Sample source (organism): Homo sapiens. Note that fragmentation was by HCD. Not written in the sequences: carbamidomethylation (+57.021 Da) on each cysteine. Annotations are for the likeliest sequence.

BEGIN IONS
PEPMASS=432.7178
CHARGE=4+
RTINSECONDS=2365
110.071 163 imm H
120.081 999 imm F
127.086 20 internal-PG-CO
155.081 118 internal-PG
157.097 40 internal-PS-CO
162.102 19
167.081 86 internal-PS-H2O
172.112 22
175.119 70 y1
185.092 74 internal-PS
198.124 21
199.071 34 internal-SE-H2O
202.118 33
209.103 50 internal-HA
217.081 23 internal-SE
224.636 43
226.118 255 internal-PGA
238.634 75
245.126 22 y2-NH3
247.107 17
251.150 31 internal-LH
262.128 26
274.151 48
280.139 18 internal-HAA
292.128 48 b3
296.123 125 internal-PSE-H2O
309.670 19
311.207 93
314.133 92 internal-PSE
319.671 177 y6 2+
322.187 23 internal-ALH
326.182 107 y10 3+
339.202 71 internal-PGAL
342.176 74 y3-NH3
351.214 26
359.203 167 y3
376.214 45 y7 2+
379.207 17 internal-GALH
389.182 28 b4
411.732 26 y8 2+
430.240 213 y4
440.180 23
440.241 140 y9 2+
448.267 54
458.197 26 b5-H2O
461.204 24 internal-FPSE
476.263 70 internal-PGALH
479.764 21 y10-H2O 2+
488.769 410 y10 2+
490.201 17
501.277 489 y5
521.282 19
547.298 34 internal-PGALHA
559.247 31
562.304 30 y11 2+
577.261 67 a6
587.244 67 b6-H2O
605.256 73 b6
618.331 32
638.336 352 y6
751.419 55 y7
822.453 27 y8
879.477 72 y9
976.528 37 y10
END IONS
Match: SGFPSEFPGALHAAPSR, confident
PTMs: none
Monoisotopic mass: 1726.8427 Da
Mass error: -0.4 ppm
Explained intensity: 89%
Neutral mass: 1726.842 Da
Residues the ladder does not order: S1-F3, S5-E6, P15-S16